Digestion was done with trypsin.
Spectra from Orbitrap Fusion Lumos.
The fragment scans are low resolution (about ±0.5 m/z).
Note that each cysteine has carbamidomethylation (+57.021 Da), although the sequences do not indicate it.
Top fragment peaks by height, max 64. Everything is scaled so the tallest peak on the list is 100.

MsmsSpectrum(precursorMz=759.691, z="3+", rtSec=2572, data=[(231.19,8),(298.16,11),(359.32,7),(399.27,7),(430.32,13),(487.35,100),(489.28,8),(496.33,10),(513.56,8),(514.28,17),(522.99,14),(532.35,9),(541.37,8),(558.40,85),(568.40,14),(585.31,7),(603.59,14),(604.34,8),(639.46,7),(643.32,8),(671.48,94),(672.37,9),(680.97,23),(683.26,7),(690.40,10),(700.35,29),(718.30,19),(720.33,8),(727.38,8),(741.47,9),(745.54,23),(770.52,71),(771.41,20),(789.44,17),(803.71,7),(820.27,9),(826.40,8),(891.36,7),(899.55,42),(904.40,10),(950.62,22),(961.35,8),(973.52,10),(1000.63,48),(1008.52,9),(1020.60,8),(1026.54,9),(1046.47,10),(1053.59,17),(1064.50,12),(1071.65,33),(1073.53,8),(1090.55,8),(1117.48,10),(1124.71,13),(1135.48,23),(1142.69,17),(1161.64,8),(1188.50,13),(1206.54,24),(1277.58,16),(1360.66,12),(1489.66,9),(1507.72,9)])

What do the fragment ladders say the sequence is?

The precursor has m/z 759.691 and charge 3+, which gives a neutral mass of 2276.051 Da.

y fragments, read from the C-terminus, starting with one water and one proton (19.018):
y 359.32: +340.30 = a gap (residues unknown)
y 430.32: +71.00 = A
y 487.35: +57.03 = G
y 558.40: +71.05 = A
y 671.48: +113.08 = L/I
y 770.52: +99.04 = V
y 899.55: +129.03 = E
y 1000.63: +101.08 = T
y 1071.65: +71.02 = A
y 1142.69: +71.04 = A
Last y ion to MH+: 1134.37 = a gap (residues unknown)

The b series goes from the N-terminus, and its starting value is a proton (1.007):
b 532.35: +531.34 = a gap (residues unknown)
b 718.30: +185.95 = W
b 789.44: +71.14 = A
b 904.40: +114.96 = D
b 1064.50: +160.10 = C(+57.02)
b 1135.48: +70.98 = A
b 1206.54: +71.06 = A
b 1277.58: +71.04 = A
b 1507.72: +230.14 = a gap that could be D + D, or E + T, or M + V

The steps fix [gap 531.34]WADCAAATEVLAGA[gap 340.30], where a mass stands for residues that they leave open. L stands for leucine or isoleucine, which have the same mass.

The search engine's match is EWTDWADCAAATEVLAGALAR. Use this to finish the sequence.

The gap of 531.34 is EWTD, calculated 531.197.
The gap of 340.30 is LAR, calculated 340.222.
Calculated mass 2276.053 Da; observed 2276.051 Da.

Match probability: 0.99
Fragment matches:
487.35,y5
671.48,y7
558.40,y6
770.52,y8
1000.63,y10
899.55,y9
1071.65,y11
700.35,b5-H2O
1206.54,b10
1135.48,b9
680.97,b12-H2O++
771.41,y8 iso1
718.30,b5
1142.69,y12
514.28,b4-H2O
789.44,b6
1277.58,b11
568.40,b9++
1188.50,b10-H2O
1124.71,y12-H2O
430.32,y4
1064.50,b8
298.16,b2-H2O
904.40,b7
1117.48,b9-H2O
1046.47,b8-H2O
1489.66,b13-H2O
672.37,y7 iso1
532.35,b4
1507.72,b13
541.37,y6-NH3
639.46,b11++
399.27,b3-H2O
359.32,y3